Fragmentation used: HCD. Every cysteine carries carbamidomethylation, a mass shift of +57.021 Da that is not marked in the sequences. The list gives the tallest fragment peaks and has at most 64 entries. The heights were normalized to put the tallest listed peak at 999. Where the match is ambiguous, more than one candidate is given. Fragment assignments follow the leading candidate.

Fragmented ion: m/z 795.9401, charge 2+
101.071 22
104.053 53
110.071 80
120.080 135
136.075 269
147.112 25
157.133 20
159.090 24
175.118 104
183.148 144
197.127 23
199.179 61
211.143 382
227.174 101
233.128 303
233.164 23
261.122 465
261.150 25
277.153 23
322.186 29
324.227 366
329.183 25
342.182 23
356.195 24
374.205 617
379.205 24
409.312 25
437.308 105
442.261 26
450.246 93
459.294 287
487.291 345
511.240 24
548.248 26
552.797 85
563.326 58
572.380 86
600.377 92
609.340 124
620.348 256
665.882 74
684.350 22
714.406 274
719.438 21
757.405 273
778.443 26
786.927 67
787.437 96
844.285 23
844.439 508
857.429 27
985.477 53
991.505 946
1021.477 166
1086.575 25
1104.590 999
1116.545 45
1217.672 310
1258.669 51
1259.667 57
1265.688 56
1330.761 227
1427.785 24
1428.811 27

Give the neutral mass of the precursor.
Mass (neutral) 1589.866 Da, computed as (m/z − 1.00728) × 2.

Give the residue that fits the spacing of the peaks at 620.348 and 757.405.
With a residue mass of 137.059, histidine (H) matches the gap of 137.057.

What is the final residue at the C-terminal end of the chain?
It is arginine (R).

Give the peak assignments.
{"175.118": "y1 +R", "322.186": "y2 +F", "450.246": "y4 +GA", "563.326": "y5 +L", "620.348": "y6 +G", "757.405": "y7 +H", "379.205": "y7^2", "844.439": "y8 +S", "991.505": "y9 +F", "1104.590": "y10 +I", "552.797": "y10^2", "1217.672": "y11 +I", "609.340": "y11^2", "1330.761": "y12 +L", "665.882": "y12^2", "714.406": "y13^2 +P", "261.122": "b2 +YP", "374.205": "b3 +L", "487.291": "b4 +I", "600.377": "b5 +I", "1086.575": "y10-H2O", "356.195": "b3-H2O", "233.128": "a2", "459.294": "a4", "572.380": "a5", "786.927": "precursor-H2O^2", "183.148": "int. PL-CO", "199.179": "int. LI-CO", "211.143": "int. PL", "227.174": "int. LI", "324.227": "int. PLI", "437.308": "int. PLII", "110.071": "H immonium", "120.080": "F immonium", "136.075": "Y immonium"}

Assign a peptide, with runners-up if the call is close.
1. YPLIIFSHGLGAFR (99%)

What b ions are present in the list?
b2, b3, b4 and b5.

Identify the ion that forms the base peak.
m/z 1104.590 = y10; the last 10 residues (IFSHGLGAFR), charge 1+.

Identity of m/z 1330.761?
The peak at m/z 1330.761 belongs to y12, i.e. the last 12 residues (LIIFSHGLGAFR), charge 1+.